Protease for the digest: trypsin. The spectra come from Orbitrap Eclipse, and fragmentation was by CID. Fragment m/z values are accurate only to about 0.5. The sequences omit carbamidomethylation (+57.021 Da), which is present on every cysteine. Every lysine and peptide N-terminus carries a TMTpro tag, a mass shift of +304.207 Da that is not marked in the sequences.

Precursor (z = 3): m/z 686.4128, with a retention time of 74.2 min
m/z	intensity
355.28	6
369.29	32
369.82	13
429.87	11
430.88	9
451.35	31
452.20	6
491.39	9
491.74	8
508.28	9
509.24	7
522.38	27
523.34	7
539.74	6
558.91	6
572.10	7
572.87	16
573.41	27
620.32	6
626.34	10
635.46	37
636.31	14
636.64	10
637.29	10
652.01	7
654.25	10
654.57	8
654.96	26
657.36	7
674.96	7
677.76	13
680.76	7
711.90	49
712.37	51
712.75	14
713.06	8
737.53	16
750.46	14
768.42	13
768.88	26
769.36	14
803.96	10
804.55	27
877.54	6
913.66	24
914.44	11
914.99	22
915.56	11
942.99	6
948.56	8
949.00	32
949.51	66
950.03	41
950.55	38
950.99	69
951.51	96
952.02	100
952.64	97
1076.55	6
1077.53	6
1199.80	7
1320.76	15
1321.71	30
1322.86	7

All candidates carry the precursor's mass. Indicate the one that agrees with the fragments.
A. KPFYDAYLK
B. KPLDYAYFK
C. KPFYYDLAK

C = KPFYYDLAK. The number of matched b and y ions is 9 for A, 5 for B and 15 for C.

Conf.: confident
Peaks accounted for:
451.35  y(1)
522.38  y(2)
635.46  y(3)
750.46  y(4)
913.66  y(5)
1076.55  y(6)
1320.76  y(8)
737.53  b(1)
369.29  b(1)++
491.39  b(3)++
572.87  b(4)++
654.25  b(5)++
712.37  b(6)++
768.88  b(7)++
803.96  b(8)++
652.01  y(8)-H2O++
680.76  precursor-H2O+++
452.20  y(1) isotope
523.34  y(2) isotope
636.31  y(3) isotope